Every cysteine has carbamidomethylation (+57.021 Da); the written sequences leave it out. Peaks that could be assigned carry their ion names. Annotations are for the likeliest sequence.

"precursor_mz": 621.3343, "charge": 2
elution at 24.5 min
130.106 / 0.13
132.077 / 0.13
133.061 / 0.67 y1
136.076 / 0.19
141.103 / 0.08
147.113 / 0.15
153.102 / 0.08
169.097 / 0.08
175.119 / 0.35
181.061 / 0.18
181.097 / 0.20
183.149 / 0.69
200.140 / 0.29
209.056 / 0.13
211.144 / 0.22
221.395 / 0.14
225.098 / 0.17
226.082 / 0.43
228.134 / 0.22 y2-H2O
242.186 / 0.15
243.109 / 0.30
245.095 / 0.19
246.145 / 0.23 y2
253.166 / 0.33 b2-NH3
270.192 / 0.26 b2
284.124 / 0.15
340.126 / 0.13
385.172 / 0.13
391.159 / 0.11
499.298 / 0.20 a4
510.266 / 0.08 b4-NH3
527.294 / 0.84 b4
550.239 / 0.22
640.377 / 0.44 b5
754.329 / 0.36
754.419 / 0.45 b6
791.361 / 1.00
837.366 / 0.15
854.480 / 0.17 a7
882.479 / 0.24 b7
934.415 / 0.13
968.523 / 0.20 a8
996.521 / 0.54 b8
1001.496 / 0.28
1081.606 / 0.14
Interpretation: LRQEINQNLN, probability 0.99
Modified residues: none
Calculated mass: 1240.6524 Da
Precursor error: +1.3 ppm
Explained intensity: 41%
Source protein: Mitochondrial import receptor subunit TOM34 (TOMM34, F7C8U3)
Location: 374-383
Organism: Equus caballus
Measured neutral mass: 1240.654 Da
Stretches of unproven order: L1-R2, Q3-E4

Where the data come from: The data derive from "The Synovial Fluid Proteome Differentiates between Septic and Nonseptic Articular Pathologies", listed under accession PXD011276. This sample is of Equus caballus origin. Conditions of this sample: material: synovial fluid; health: healthy; collection: post mortem, abattoir; extract: ProteoMiner low-abundance protein enrichment, on-bead tryptic digest. The enzyme used for digestion was trypsin. Instrument for these spectra: Q Exactive.